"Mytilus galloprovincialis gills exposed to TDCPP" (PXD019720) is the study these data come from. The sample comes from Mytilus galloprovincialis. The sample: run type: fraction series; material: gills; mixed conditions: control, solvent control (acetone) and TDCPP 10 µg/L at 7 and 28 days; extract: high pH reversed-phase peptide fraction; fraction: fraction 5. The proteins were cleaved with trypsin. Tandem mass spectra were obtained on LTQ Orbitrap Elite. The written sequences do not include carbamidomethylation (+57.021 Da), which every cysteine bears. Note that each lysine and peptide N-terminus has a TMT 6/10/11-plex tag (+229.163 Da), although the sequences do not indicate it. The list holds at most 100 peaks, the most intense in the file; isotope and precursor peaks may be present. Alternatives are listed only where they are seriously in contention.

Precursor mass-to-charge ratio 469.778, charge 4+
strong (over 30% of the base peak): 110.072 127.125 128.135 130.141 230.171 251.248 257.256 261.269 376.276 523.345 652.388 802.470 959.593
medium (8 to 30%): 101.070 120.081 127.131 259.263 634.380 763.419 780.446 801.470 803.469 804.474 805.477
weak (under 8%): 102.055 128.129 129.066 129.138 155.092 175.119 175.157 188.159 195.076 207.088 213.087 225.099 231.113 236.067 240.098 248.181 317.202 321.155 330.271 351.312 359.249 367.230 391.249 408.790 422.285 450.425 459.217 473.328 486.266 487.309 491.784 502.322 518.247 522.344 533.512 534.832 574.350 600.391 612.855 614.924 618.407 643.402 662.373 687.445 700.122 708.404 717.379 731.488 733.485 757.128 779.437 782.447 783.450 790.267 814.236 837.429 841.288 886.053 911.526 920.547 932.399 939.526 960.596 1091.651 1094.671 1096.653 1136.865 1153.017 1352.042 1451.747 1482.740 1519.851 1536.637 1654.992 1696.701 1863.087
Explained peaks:
376.28  y1
523.35  y2
652.39  y3
780.45  y4
317.20  b1
731.49  b3
959.59  b5
1096.65  b6
612.86  b7^2
359.25  y1-NH3
634.38  y3-H2O
763.42  y4-NH3
643.40  int GKLD
101.07  Imm-Q
102.06  Imm-E
110.07  Imm-H
120.08  Imm-F
230.17  intact tag
127.13  reporter ion
127.13  reporter ion
128.13  reporter ion
128.14  reporter ion
129.14  reporter ion
130.14  reporter ion
960.60  b5 M+1
Top candidate: SGKLDHQEFK (0.99)
Formula: C76[13C]12H141N18[15N]3O23
Monoisotopic mass: 1875.0823 Da
Explained intensity: 57%
Backbone bonds with an ion: 7 of 9
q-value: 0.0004
Taxon: Mytilus galloprovincialis
Order not fixed by the main ion series: G2-K3, L4-D5